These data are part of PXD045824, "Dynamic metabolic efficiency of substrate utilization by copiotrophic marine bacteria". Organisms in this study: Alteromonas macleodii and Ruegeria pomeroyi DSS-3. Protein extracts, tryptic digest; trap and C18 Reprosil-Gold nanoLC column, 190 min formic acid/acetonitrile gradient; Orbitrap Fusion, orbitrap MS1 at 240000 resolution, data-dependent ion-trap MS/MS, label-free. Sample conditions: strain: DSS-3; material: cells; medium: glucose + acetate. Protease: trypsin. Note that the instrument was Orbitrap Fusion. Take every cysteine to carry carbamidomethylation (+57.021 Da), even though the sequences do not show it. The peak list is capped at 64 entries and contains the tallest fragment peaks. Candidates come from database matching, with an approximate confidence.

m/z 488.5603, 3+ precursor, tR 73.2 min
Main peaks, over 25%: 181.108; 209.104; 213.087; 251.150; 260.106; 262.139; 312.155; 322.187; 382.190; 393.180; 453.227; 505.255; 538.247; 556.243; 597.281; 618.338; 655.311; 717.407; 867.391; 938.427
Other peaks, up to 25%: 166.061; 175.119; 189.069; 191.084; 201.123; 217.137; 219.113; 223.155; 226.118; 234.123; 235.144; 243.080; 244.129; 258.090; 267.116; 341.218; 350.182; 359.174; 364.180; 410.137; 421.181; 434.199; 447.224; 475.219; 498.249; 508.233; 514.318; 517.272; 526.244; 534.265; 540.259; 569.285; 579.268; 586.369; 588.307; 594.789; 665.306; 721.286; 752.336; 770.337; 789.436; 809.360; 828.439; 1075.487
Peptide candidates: {"GSMLHAPDVYMDK": 0.99}
Formula: C63H98N16O20S2
Calculated mass: 1462.6585 Da
Precursor mass error: +0.4 ppm
Explained intensity: 52%
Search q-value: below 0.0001
Taxon: Ruegeria pomeroyi
Precursor neutral mass: 1462.659 Da
Annotated peaks:
  262.139 y2
  867.391 y7
  556.243 y4
  393.180 y3
  382.190 internal MLH
  938.427 y8
  322.187 internal LHA
  538.247 y9(2+)
  655.311 y5
  312.155 internal PDV
  597.281 b6
  453.227 internal MLHA
  770.337 y6
  421.181 internal HAPD
  809.360 b8
  434.199 y7(2+)
  526.244 b5
  475.219 internal PDVY
  244.129 y2-H2O
  410.137 internal YMD
  721.286 internal PDVYMD
  258.090 b3-H2O
  508.233 b5-H2O
  579.268 b6-H2O
  1075.487 y9
  498.249 a5
  594.789 y10(2+)
  569.285 a6